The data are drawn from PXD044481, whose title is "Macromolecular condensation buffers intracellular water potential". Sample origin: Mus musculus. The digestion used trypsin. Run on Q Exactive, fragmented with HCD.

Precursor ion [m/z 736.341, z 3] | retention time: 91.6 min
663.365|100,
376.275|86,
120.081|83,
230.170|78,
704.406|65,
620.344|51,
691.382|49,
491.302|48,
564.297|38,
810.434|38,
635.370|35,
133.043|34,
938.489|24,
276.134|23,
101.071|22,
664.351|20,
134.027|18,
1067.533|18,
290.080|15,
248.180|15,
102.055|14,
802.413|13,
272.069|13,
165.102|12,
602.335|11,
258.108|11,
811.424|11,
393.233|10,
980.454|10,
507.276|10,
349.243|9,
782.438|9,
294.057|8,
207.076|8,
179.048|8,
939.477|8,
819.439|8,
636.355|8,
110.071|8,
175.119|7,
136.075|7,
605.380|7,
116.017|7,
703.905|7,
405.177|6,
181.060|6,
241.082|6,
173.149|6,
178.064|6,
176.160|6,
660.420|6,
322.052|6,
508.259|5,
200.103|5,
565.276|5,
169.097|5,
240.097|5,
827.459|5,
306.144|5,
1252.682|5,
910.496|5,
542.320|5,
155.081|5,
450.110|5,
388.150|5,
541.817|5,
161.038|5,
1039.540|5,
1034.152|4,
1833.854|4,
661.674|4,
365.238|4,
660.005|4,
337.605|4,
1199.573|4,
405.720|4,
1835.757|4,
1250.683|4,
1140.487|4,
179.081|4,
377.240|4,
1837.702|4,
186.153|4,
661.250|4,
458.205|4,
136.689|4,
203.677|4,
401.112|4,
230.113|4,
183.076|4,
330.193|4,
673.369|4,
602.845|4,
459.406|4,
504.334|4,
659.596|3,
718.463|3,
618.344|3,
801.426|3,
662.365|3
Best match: [+229.1629]-YNGVFQEC[+57.0215]C[+57.0215]Q[+0.9840]AEDK[+229.1629] [likely]; alternatively [+229.1629]-YNGVFQEC[+57.0215]C[+57.0215]QAEDK[+229.1629] picked at isotope +1 [unlikely]
Source protein: Albumin (ALB, P02769)
Residues: 184-197
Observed mass: 2206.001 Da
Fragment ions, assuming the first:
663.365: b4
376.275: y1
120.081: imm(F)
230.170: cleaved tag
620.344: y3
691.382: y4
491.302: y2
564.297: b3
810.434: b5
635.370: a4
133.043: imm(C(cam))
938.489: b6
276.134: int. FQ
101.071: imm(Q)
1067.533: b7
290.080: int. EC[+57.0215]
102.055: imm(E)
802.413: y5-H2O
272.069: int. EC[+57.0215]-H2O
602.335: y3-H2O
258.108: int. QE
393.233: b1
980.454: y6
507.276: b2
782.438: a5
136.075: imm(Y)
405.177: int. FQE
240.097: int. QE-H2O
910.496: a6
450.110: int. EC[+57.0215]C[+57.0215]
1039.540: a7
365.238: a1
1140.487: y7
230.113: int. QE-CO
673.369: y4-H2O